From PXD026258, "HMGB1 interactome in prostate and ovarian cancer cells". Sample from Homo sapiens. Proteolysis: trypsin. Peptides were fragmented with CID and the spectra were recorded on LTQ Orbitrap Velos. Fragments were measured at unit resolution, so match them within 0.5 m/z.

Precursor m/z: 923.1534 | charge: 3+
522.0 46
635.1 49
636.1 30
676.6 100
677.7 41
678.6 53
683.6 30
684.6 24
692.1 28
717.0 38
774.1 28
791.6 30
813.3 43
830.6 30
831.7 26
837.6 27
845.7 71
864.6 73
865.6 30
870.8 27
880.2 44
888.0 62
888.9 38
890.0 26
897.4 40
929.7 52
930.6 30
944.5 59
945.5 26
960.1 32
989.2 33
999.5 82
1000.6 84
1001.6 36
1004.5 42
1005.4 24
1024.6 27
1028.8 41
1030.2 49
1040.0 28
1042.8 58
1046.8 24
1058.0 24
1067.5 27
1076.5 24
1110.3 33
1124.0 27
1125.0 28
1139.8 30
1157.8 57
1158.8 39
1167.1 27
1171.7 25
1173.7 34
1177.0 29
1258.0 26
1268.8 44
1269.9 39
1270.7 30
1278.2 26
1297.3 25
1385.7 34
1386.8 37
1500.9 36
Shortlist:
  GRLYPWGVVEVENPEHNDFLKLR, secure
Modifications: none; Monoisotopic mass: 2766.4242 Da; Precursor mass error: +5.1 ppm; Taxon: Homo sapiens; Neutral mass: 2766.438 Da; Residues whose order the peaks leave open: G1-G7, V11-E12, H16-N17, F19-L20, K21-L22
Assigned peaks:
522.0 → y8²⁺
635.1 → y10²⁺
676.6 → y5
677.7 → y5 iso1
692.1 → y11²⁺
791.6 → y6
830.6 → b7
870.8 → y14²⁺
929.7 → b8
930.6 → b8 iso1
989.2 → b17²⁺
1028.8 → b9
1042.8 → y8
1046.8 → b18²⁺
1139.8 → y19²⁺ or b10-H2O
1157.8 → b10
1158.8 → b10 iso1
1171.7 → y9
1177.0 → b20²⁺
1268.8 → y10
1269.9 → y10 iso1
1297.3 → b22²⁺